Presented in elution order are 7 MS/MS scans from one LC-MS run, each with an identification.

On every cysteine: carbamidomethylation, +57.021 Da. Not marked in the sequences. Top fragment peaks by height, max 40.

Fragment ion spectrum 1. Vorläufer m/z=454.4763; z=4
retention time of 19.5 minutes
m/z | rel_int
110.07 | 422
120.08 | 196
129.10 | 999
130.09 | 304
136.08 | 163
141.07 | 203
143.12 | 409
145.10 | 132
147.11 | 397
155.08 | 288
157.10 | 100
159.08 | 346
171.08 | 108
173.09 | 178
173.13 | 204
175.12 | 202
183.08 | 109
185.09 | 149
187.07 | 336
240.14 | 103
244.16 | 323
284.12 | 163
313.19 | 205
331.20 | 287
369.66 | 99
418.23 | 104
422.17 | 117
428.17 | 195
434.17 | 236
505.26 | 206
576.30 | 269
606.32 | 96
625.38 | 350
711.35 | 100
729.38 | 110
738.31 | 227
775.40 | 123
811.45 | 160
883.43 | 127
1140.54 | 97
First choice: GEATAERPGEAAVASSPSK (90%)
Modified residues: none | Species: Mus musculus
Peak labels: 129.10 is y1-18, 130.09 is y1-17, 147.11 is y1, 159.08 is a2, 187.07 is b2, 284.12 is internal-PGE, 313.19 is y3-18, 331.20 is y3, 418.23 is y4, 505.26 is y5, 576.30 is y6, 729.38 is y8-17, 1140.54 is b12

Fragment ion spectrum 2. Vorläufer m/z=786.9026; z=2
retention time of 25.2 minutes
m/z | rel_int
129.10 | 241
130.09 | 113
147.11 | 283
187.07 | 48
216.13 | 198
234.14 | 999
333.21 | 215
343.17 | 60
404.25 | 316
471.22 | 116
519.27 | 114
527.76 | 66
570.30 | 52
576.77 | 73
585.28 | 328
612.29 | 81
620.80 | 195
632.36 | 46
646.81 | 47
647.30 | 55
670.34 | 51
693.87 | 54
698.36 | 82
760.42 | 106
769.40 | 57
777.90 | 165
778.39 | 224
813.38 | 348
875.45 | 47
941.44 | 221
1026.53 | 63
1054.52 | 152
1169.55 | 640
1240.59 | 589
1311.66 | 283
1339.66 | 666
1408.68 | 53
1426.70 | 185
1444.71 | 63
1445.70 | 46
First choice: GERLNQDQLDAVSK (99%)
Modified residues: none
Peak labels: 129.10 is y1-18, 130.09 is y1-17, 147.11 is y1, 187.07 is b2, 216.13 is y2-18, 234.14 is y2, 333.21 is y3, 343.17 is b3, 404.25 is y4, 471.22 is b8(2+), 527.76 is b9(2+), 570.30 is b5, 576.77 is b10-17(2+), 585.28 is b10(2+), 612.29 is b11-17(2+), 620.80 is b11(2+), 632.36 is y6, 670.34 is b12(2+), 693.87 is y12(2+), 698.36 is b6, 760.42 is y7, 777.90 is parent-18(2+), 778.39 is parent-17(2+), 813.38 is b7, 875.45 is y8, 941.44 is b8, 1026.53 is a9, 1054.52 is b9, 1169.55 is b10, 1240.59 is b11, 1311.66 is a12, 1339.66 is b12, 1408.68 is b13-18, 1426.70 is b13

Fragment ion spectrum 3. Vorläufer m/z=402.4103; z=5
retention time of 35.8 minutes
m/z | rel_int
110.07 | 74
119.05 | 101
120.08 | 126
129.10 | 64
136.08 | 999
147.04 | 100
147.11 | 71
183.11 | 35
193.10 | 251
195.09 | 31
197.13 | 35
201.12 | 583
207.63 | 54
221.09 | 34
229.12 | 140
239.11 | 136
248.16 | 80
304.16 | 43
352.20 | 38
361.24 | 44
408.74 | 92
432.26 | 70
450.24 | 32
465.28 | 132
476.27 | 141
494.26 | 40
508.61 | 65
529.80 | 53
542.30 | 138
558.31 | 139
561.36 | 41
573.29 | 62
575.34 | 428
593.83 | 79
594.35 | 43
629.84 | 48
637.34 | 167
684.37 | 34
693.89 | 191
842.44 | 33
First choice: YGYTHLSAGELLRDERK (99%)
Modified residues: none
Peak labels: 110.07 is immonium H, 129.10 is y1-18, 136.08 is immonium Y, 147.11 is y1, 183.11 is internal-LS-18, 193.10 is a2, 201.12 is internal-LS, 207.63 is y3-18(2+), 221.09 is b2, 239.11 is internal-TH, 352.20 is y5(2+), 408.74 is y6(2+), 432.26 is y3, 465.28 is y7(2+), 508.61 is y13(3+), 529.80 is y8(2+), 542.30 is y14(3+), 558.31 is y9(2+), 593.83 is y10(2+), 637.34 is y11(2+), 693.89 is y12(2+)

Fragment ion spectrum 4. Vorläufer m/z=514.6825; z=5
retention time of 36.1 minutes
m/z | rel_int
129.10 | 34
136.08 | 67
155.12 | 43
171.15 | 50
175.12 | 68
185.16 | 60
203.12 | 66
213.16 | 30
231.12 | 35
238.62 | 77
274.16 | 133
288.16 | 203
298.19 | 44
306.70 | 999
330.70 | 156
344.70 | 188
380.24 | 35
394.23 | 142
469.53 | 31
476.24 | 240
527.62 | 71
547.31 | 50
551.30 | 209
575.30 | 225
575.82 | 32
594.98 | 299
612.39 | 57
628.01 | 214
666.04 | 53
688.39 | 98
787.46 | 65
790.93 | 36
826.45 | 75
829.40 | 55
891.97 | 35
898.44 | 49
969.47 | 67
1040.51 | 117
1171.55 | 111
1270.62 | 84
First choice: (pyro)-QRAHVIVMAATNRPNSIDPALRR (90%)
Modified residues: cyclisation to pyroglutamate on the N-terminus | Species: Homo sapiens
Peak labels: 175.12 is y1, 185.16 is internal-VI-28, 203.12 is internal-VM-28, 213.16 is internal-VI, 231.12 is internal-VM, 238.62 is b4(2+), 288.16 is b5(2+), 298.19 is y5-17(2+), 306.70 is y5(2+), 344.70 is b6(2+), 394.23 is b7(2+), 476.24 is b4, 527.62 is y14(3+), 547.31 is a5, 551.30 is y15(3+), 575.30 is b5, 594.98 is y16(3+), 612.39 is y5, 628.01 is y17(3+), 688.39 is b6, 787.46 is b7, 790.93 is y14(2+), 826.45 is y15(2+), 891.97 is y16(2+)

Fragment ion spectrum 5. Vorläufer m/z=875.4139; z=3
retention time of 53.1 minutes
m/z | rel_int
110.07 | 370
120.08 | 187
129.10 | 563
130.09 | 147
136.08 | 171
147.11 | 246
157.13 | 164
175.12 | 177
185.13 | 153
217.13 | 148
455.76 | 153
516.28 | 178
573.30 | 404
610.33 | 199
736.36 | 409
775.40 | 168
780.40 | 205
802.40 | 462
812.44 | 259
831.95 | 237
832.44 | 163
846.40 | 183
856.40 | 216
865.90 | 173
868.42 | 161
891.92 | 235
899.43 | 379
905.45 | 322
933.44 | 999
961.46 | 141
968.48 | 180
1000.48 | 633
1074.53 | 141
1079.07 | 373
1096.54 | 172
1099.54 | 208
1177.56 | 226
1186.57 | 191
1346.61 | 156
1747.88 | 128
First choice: TTRSDIQMPFTCSVTYYGPSGQK (90%)
Modified residues: only the fixed ones | Species: Mus musculus
Peak labels: 120.08 is immonium F, 129.10 is y1-18, 130.09 is y1-17, 136.08 is immonium Y, 147.11 is y1, 516.28 is y5, 573.30 is y6, 736.36 is y7, 802.40 is b7, 846.40 is y15(2+), 899.43 is y8, 905.45 is a8, 933.44 is b8, 1000.48 is y9, 1099.54 is y10, 1177.56 is b10, 1186.57 is y11, 1346.61 is y12

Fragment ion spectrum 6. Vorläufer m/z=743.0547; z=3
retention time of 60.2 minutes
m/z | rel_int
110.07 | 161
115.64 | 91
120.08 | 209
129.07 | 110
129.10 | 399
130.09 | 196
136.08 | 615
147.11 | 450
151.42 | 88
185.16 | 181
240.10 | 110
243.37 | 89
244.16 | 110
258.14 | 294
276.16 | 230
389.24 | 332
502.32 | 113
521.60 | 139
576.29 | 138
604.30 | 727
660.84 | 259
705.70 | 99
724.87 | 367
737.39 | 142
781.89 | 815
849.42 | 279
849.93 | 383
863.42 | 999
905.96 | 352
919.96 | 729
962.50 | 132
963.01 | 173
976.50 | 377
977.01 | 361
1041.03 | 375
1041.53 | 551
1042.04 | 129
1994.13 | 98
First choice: RYRGPGIYEDLQNYILEK (90%)
Modified residues: none | Species: Mus musculus
Peak labels: 129.10 is y1-18, 130.09 is y1-17, 136.08 is immonium Y, 147.11 is y1, 258.14 is y2-18, 276.16 is y2, 389.24 is y3, 502.32 is y4, 604.30 is b10(2+), 660.84 is b11(2+), 724.87 is b12(2+), 737.39 is parent-17(3+), 781.89 is b13(2+), 863.42 is b14(2+), 919.96 is b15(2+), 976.50 is b16(2+), 1041.03 is b17(2+), 1041.53 is b17(2+) iso1

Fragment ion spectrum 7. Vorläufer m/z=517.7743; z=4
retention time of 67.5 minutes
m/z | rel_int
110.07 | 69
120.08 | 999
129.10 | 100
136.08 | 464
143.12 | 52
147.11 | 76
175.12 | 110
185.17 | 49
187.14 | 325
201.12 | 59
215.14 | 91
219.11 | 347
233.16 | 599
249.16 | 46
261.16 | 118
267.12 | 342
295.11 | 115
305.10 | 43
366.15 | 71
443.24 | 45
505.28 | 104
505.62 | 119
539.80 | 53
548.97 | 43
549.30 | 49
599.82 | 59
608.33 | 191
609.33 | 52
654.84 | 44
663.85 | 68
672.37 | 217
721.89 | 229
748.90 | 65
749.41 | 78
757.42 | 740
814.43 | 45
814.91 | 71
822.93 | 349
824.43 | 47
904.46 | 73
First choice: FIYMAVQHYIETLQRR (99%)
Modified residues: none
Peak labels: 110.07 is immonium H, 120.08 is immonium F, 136.08 is immonium Y, 175.12 is y1, 187.14 is internal-TL-28, 215.14 is internal-TL, 233.16 is a2, 261.16 is b2, 267.12 is internal-YM-28, 295.11 is internal-YM, 366.15 is internal-YMA, 505.28 is y12(3+), 505.62 is y12(3+) iso1, 539.80 is y8(2+), 548.97 is y13(3+), 549.30 is y13(3+) iso1, 599.82 is y9-17(2+), 608.33 is y9(2+), 663.85 is y10-17(2+), 672.37 is y10(2+), 721.89 is y11(2+), 748.90 is y12-17(2+), 749.41 is y12-17(2+) iso1, 757.42 is y12(2+), 814.43 is y13-17(2+), 822.93 is y13(2+), 904.46 is y14(2+)

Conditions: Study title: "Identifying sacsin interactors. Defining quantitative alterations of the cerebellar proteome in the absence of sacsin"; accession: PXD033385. Species in the dataset: Homo sapiens and Mus musculus. Experimental condition: strain: C57BL/6; material: cerebellum; genotype: wild type; extract: whole tissue lysate (8 M urea); method: Orbitrap Exploris 480. Proteins were subjected to digestion with trypsin. Fragmented using HCD.